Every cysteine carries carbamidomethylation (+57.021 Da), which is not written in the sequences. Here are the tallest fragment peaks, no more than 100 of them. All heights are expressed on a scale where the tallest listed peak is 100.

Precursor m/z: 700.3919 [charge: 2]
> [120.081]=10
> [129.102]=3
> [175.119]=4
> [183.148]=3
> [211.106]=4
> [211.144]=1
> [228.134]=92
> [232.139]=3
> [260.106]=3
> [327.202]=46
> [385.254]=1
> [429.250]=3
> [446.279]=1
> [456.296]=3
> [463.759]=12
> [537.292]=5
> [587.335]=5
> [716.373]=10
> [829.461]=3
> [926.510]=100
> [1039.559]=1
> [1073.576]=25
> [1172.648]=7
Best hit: LNVFPIEMAPLR
Probability correct: 0.99
Precursor error: -0.1 ppm | Share of listed intensity explained: 96% | Protein match: Transcriptional regulator FleQ (fleQ, Q88ET0) | Protein's organism: Pseudomonas putida | Order taken from the database: L1-N2, P10-L11
Peak assignments: 926.510: y8+ | 228.134: b2+ | 327.202: b3+ | 1073.576: y9+ | 463.759: y8++ | 716.373: y6+ | 120.081: imm. F | 1172.648: y10+ | 587.335: y5+ | 537.292: y9++ | 175.119: y1+ | 211.106: b2-NH3+ | 829.461: y7+ | 183.148: internal PI-CO | 456.296: y4+ | 385.254: y3+ | 211.144: internal PI

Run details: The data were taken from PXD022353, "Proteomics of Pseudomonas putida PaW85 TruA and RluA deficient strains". Taxon: Pseudomonas putida KT2440. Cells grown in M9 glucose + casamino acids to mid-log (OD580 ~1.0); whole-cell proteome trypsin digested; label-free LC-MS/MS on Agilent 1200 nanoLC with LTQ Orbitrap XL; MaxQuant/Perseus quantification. Recorded for this sample: strain: PaW85 (KT2440 isogenic); material: whole cells; genotype: wild type; medium: M9 glucose + casamino acids; time: mid-log phase. enzyme=trypsin. Acquisition instrument: LTQ Orbitrap XL.